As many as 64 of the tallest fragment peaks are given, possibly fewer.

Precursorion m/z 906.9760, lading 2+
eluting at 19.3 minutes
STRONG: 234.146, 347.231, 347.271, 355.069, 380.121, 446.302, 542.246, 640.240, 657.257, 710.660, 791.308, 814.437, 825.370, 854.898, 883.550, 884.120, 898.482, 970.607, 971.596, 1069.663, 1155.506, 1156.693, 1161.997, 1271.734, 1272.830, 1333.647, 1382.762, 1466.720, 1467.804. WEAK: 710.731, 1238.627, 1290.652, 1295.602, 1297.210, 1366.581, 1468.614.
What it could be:
#1 ANGGNQDSVSPQLVVISK - 99%
Modified residues: none; Elemental formula: C76H129N23O28; Monoisotopic mass: 1811.9377 Da; Cleavages seen: 10 of 17; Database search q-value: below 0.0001; Order not shown by the fragments: A1-N2, G3-Q6, P11-Q12, L13-V14, S17-K18
Assignments:
234.146	y2
347.231	y3
446.302	y4
883.550	y8
970.607	y9
1069.663	y10
1156.693	y11
1271.734	y12
814.437	y16²⁺
657.257	b7
1155.506	b12
1466.720	b15
1382.762	y13-NH3
640.240	b7-NH3

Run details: Schwanniomyces etchellsii was grown in freshwater-based (YPD) or seawater-based (SW-YPD) medium and sampled at different growth stages. Proteomes were compared to find molecular features behind its halotolerance. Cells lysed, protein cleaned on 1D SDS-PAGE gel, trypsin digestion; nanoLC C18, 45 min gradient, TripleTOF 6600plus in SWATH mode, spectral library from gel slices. Conditions of this sample: organism: Schwanniomyces etchellsii; strain: CECT 11406; material: yeast cells. Protein cleavage by trypsin. Instrument of acquisition: TripleTOF 6600+.